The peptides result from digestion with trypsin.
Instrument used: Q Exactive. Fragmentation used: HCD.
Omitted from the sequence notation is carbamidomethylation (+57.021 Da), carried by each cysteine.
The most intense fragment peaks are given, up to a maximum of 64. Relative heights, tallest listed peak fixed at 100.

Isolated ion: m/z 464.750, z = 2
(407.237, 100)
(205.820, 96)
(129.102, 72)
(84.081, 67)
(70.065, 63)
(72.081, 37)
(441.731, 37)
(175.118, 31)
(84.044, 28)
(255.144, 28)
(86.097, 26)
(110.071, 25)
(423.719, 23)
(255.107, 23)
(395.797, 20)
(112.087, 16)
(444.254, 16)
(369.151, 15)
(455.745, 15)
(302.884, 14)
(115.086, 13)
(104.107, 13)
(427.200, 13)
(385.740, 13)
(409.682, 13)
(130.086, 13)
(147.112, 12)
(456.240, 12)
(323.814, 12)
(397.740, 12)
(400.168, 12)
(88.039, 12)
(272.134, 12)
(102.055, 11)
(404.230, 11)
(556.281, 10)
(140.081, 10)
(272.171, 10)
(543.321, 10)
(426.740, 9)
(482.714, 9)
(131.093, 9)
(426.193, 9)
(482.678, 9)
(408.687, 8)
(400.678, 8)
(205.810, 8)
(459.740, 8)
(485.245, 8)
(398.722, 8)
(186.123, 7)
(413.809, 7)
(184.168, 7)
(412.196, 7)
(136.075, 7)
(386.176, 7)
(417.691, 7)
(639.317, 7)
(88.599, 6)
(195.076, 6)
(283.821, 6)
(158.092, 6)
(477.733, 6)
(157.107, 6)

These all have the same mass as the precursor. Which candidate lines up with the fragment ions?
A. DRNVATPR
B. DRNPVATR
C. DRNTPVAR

The answer is A. Matching b and y ions: 9 for A, 6 for B and 6 for C.

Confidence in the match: 0.99
Matched peaks: [(175.118, "y1"), (272.171, "y2"), (444.254, "y4"), (543.321, "y5"), (407.237, "y7^2"), (272.134, "b2"), (386.176, "b3"), (485.245, "b4"), (556.281, "b5"), (157.107, "y1-H2O"), (158.092, "y1-NH3"), (255.144, "y2-NH3"), (398.722, "y7-NH3^2"), (255.107, "b2-NH3"), (369.151, "b3-NH3"), (639.317, "b6-H2O"), (88.039, "a1"), (455.745, "precursor-H2O^2"), (456.240, "precursor-NH3^2"), (70.065, "Imm-P"), (72.081, "Imm-V"), (112.087, "Imm-R-NH3")]